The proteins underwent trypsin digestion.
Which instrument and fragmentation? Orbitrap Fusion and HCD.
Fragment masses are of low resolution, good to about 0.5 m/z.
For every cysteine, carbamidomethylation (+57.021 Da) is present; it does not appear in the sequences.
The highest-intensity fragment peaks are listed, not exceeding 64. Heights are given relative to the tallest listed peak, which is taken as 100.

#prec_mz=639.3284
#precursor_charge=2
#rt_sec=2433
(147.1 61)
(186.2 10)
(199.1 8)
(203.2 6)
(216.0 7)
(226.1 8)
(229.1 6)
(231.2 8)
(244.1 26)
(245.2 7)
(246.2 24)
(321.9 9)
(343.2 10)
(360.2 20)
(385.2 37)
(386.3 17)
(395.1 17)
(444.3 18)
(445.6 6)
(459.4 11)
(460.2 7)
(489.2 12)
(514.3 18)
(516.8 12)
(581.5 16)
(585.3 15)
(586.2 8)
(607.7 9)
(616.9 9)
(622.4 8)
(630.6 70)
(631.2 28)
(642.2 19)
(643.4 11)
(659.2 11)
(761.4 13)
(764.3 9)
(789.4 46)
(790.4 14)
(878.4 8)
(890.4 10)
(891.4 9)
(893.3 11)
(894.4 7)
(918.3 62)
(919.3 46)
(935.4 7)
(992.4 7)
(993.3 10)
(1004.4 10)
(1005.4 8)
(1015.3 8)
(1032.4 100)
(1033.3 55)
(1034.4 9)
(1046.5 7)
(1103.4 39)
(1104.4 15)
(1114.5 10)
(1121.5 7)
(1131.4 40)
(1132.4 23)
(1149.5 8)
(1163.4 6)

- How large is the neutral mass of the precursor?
  1276.642 Da. Working: subtract the proton mass 1.00728 from the m/z, then multiply by 2.

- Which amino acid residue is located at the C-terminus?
  K, that is, lysine.

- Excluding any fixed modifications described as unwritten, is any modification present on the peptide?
  No modification to report.

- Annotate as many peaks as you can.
  1032.4 -> b(9); 630.6 -> p-H2O++; 918.3 -> b(8); 147.1 -> y(1); 1033.3 -> b(9) iso1; 919.3 -> b(8) iso1; 789.4 -> b(7); 1131.4 -> b(10); 385.2 -> b(3); 246.2 -> y(2); 1132.4 -> b(10) iso1; 360.2 -> y(3); 642.2 -> b(6); 514.3 -> b(4); 395.1 -> b(7)++; 585.3 -> b(5); 790.4 -> b(7) iso1; 761.4 -> a(7); 516.8 -> b(9)++; 489.2 -> y(4); 893.3 -> y(8); 1004.4 -> a(9); 343.2 -> y(3)-NH3; 1114.5 -> b(10)-NH3; 890.4 -> a(8); 764.3 -> y(7); 321.9 -> b(6)++; 1015.3 -> b(9)-NH3; 1121.5 -> y(10); 894.4 -> y(8) iso1; 229.1 -> y(2)-NH3

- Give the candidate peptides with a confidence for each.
  RLDEAGFENVK
Match confidence: secure

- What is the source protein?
  Nicotinate phosphoribosyltransferase (pncB, D6GR96), residues 274 to 284.

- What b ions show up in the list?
  b3, b4, b5, b6, b7, b8, b9 and b10.

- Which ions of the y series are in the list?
  y1, y2, y3, y4, y7, y8 and y10.